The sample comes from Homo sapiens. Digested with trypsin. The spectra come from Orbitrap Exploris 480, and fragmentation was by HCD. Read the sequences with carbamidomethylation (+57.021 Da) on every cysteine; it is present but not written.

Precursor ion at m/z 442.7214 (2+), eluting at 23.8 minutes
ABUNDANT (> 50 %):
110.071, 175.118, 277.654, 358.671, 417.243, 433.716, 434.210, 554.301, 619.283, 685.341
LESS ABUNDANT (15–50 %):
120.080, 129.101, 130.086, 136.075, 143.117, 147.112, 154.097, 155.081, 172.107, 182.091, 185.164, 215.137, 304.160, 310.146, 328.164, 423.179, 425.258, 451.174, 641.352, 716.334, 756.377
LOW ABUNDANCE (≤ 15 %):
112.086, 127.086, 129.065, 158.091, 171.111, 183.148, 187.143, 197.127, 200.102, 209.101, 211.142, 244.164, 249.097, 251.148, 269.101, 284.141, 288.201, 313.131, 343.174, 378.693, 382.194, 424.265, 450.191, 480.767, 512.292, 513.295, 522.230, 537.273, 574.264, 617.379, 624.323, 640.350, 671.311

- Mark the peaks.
  y1 = 175.118, H immonium = 110.071, y3 = 417.243, parent-NH3 2+ = 434.210, y4 = 554.301, y5 = 685.341, parent-H2O 2+ = 433.716, y4 2+ = 277.654, b2-H2O = 182.091, y2 = 304.160, b4-NH3 = 451.174, a2 = 172.107, y6 = 756.377, y5 2+ = 343.174, b2 = 200.102, y1-NH3 = 158.091, int. HL = 251.148, R-NH3 immonium = 112.086, y6 2+ = 378.693, b4-H2O = 450.191, b3-H2O = 313.131, y4-NH3 = 537.273

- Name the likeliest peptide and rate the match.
  - QAMHLER (99%)

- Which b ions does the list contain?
  b2.